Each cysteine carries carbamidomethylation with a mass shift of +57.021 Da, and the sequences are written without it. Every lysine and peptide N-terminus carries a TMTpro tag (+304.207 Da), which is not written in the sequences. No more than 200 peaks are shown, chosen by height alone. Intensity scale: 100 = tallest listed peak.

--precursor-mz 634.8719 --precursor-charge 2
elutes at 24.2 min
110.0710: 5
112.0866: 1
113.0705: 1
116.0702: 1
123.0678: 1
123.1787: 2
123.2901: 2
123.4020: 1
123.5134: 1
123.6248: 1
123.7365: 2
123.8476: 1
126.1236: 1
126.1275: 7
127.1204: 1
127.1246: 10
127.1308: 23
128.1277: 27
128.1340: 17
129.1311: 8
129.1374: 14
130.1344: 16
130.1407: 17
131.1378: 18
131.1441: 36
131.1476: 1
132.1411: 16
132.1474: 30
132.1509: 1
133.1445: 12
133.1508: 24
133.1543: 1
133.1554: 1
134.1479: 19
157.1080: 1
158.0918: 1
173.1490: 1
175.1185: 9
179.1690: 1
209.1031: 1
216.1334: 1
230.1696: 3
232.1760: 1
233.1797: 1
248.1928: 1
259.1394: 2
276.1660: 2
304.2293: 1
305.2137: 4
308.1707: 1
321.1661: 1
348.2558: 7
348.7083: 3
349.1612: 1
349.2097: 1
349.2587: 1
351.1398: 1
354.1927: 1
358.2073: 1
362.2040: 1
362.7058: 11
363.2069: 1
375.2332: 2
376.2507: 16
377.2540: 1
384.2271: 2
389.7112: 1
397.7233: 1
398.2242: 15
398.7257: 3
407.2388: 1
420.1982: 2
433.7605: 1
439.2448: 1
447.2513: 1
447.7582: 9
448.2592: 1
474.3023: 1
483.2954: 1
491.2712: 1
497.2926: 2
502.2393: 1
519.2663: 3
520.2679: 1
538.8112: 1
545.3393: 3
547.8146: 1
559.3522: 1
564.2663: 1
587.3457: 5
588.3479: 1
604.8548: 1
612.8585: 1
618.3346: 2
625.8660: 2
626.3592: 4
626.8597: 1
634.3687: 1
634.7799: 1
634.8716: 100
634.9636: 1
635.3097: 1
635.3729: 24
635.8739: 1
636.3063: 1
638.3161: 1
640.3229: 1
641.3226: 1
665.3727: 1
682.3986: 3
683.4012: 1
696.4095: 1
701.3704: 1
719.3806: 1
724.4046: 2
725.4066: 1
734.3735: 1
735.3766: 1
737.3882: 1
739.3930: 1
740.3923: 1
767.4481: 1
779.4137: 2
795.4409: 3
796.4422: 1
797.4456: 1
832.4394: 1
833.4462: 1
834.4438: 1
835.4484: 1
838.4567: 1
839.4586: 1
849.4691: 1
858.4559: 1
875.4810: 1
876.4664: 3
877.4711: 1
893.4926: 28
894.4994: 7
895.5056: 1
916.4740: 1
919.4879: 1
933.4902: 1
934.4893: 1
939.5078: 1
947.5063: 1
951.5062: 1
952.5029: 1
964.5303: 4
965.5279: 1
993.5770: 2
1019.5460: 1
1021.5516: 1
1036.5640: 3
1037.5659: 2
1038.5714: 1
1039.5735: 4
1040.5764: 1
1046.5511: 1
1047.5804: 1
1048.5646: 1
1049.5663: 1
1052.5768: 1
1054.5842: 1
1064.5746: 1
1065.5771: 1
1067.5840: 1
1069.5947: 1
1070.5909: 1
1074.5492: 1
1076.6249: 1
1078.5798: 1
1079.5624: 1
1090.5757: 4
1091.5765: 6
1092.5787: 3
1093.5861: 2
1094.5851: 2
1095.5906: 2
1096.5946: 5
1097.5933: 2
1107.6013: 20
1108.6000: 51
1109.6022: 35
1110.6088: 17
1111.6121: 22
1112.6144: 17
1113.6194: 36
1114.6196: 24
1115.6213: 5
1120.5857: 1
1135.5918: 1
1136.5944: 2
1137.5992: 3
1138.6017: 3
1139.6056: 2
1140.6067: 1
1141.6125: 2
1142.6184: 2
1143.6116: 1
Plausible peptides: {"APNHAVVTR": 0.99}
Modifications: only the fixed ones; Formula: C49[13C]7H94N16[15N]2O15; Cleavages seen: 7 of 8; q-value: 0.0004; Protein's organism: Homo sapiens; Neutral mass: 1267.729 Da; Order taken from the database: P2-N3
Annotated peaks: 110.07 imm H, 112.09 imm R-NH3, 126.12 tag reporter, 126.13 tag reporter, 127.12 tag reporter, 127.12 tag reporter, 127.13 tag reporter, 128.13 tag reporter, 128.13 tag reporter, 129.13 tag reporter, 129.14 tag reporter, 130.13 tag reporter, 130.14 tag reporter, 131.14 tag reporter, 131.14 tag reporter, 131.15 tag reporter, 132.14 tag reporter, 132.15 tag reporter, 132.15 tag reporter, 133.14 tag reporter, 133.15 tag reporter, 133.15 tag reporter, 133.16 tag reporter, 134.15 tag reporter, 157.11 y1-H2O, 158.09 y1-NH3, 175.12 y1, 209.10 internal HA, 259.14 y2-NH3, 276.17 y2, 305.21 intact tag, 308.17 internal HAV, 348.26 a1, 349.16 internal PNH, 354.19 b4-NH3^2, 358.21 y3-NH3, 362.71 b4^2, 363.21 b4^2+i, 375.23 y3, 376.25 b1, 377.25 b1+i, 389.71 b5-NH3^2, 398.22 b5^2, 398.73 b5^2+i, 407.24 internal HAVV, 420.20 internal PNHA, 439.24 b6-NH3^2, 447.25 y8^2, 447.76 b6^2, 448.26 b6^2+i, 474.30 y4, 497.29 b7^2, 519.27 internal PNHAV, 520.27 internal PNHAV+i, 538.81 b8-H2O^2, 545.34 y5, 547.81 b8^2, 559.35 a3, 587.35 b3, 588.35 b3+i, 618.33 internal PNHAVV, 625.87 precursor-H2O^2, 626.36 precursor-NH3^2, 626.86 precursor-NH3^2+i, 634.87 precursor^2, 635.37 precursor^2+i, 635.87 precursor^2+2i, 665.37 y6-NH3, 682.40 y6, 683.40 y6+i, 696.41 a4, 724.40 b4, 725.41 b4+i, 767.45 a5, 779.41 y7-NH3, 795.44 b5, 796.44 b5+i, 797.45 b5+2i, 875.48 y8-H2O, 876.47 y8-NH3, 877.47 y8-NH3+i, 893.49 y8, 894.50 y8+i, 895.51 y8+2i, 993.58 b7

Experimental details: The analysed material came from Homo sapiens. Protein cleavage by trypsin. The fragmentation method was HCD, and the measurements were made on Orbitrap Exploris 480.